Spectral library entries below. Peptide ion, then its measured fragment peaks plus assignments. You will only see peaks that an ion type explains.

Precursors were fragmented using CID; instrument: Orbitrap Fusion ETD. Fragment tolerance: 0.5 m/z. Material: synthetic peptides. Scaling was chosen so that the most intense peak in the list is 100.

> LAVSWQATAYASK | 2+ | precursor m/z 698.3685
468.2 10 y4
529.3 7 a5
597.3 7 y11-H2O^2+
606.4 23 y11^2+
623.3 8 y6-NH3
640.2 13 y6
689.1 100 parent-H2O^2+
711.3 11 y7
756.4 8 b7
839.4 15 y8
1025.5 11 y9
1112.5 18 y10
Match confidence: 0.99

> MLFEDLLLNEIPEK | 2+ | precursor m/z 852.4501
355.2 3 y3-H2O
373.2 74 y3
392.2 2 b3
486.3 16 y4
615.3 6 y5
636.3 3 b5
729.4 27 y6
730.4 8 y6 M+1
749.3 7 b6
842.5 21 y7
862.4 6 b7
955.5 10 y8
957.5 3 b8-H2O
975.5 19 b8
976.4 5 b8 M+1
1068.6 4 y9
1072.5 2 b9-NH3
1089.5 5 b9
1183.6 5 y10
1184.5 2 y10 M+1
1200.6 3 b10-H2O
1201.6 5 b10-NH3
1218.5 25 b10
1219.6 8 b10 M+1
1303.7 4 a11
1312.6 4 y11
1313.7 6 b11-H2O
1314.6 17 b11-NH3
1315.6 3 b11-NH3 M+1
1331.6 100 b11
1332.6 31 b11 M+1
1459.7 4 y12
1460.8 2 y12 M+1
1557.7 3 b13
Match confidence: 0.99

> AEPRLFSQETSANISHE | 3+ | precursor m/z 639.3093
201.0 3 b2
372.0 3 y3
529.8 5 b9^2+
572.9 100 y15^3+
580.4 9 b10^2+
599.4 4 y5
624.2 11 b11^2+
659.5 3 b12^2+
670.2 4 y6
716.4 3 b13^2+
757.3 4 y7
773.0 6 b14^2+
816.5 7 b15^2+
858.4 27 y8
885.1 3 b16^2+
Match confidence: 0.99